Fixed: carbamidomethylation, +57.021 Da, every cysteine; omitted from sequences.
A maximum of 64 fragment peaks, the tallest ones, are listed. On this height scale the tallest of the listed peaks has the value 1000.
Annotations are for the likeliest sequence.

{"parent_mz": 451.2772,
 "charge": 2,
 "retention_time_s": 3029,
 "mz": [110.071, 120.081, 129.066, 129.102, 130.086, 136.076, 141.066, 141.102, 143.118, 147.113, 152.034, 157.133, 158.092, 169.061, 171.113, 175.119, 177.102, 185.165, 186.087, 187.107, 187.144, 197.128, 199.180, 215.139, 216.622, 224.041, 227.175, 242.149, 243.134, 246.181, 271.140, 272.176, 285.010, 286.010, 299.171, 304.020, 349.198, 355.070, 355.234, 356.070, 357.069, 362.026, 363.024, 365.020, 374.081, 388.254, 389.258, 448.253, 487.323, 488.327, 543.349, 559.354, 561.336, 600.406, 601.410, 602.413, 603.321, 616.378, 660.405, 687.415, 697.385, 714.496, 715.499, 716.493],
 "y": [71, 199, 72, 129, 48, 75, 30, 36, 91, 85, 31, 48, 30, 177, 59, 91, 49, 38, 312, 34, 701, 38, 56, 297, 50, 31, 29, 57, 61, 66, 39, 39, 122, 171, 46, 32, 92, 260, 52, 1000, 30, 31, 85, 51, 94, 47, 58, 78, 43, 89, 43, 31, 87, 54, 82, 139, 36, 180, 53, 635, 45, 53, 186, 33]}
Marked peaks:
175.119	y1 +R
559.354	y5
616.378	y6 +G
687.415	y7 +A
215.139	b2 +TL
158.092	y1-NH3
197.128	b2-H2O
187.144	a2
242.149	internal LAG
Ranking:
  TLAGSIIAR - 0.70
  TLQALSIR - 0.25
Another sequence also explains some of the peaks.
Measured neutral mass: 900.540 Da

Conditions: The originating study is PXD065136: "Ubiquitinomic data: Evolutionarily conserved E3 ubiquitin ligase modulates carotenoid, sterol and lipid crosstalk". Species of origin: Phaffia rhodozyma. Sample conditions: strain: CBS 6938; genotype: wild type; material: cells; time: 12 h culture; extract: K-ε-GG ubiquitin remnant peptide enrichment. Peptides were generated by digestion with trypsin. Instrument = Q Exactive HF-X; fragmentation = HCD.